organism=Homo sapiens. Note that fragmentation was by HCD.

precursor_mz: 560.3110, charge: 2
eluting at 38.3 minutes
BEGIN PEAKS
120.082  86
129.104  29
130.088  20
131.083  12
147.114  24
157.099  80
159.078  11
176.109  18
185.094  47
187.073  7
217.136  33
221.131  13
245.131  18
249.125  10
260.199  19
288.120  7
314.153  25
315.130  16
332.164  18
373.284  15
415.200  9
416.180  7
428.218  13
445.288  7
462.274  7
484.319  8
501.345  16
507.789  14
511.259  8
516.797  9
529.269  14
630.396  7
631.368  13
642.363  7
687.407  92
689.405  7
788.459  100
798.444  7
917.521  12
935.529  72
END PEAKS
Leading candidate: SPFTGEQLLK
Probability: 99%
Modified residues: none
Mass error: +9.2 ppm
Share of listed intensity explained: 90%
Bond coverage: 8 of 9
Protein: T-box transcription factor TBX20 (TBX20, Q9UMR3)
Precursor neutral mass: 1118.607 Da
Stretches of unproven order: G5-E6
Peak annotations: 120.082 Imm-F, 129.104 y1-H2O, 130.088 y1-NH3, 131.083 internal-TG-CO, 147.114 y1, 157.099 a2, 159.078 internal-TG, 185.094 b2, 187.073 internal-GE, 217.136 internal-PF-CO, 221.131 internal-FT-CO, 245.131 internal-PF, 249.125 internal-FT, 260.199 y2, 288.120 internal-TGE, 314.153 b3-H2O, 315.130 internal-GEQ, 332.164 b3, 373.284 y3, 415.200 b4-H2O, 416.180 internal-TGEQ, 428.218 internal-GEQL, 484.319 y4-NH3, 501.345 y4, 507.789 y9-H2O 2+, 516.797 y9 2+, 687.407 y6, 788.459 y7, 917.521 y8-H2O, 935.529 y8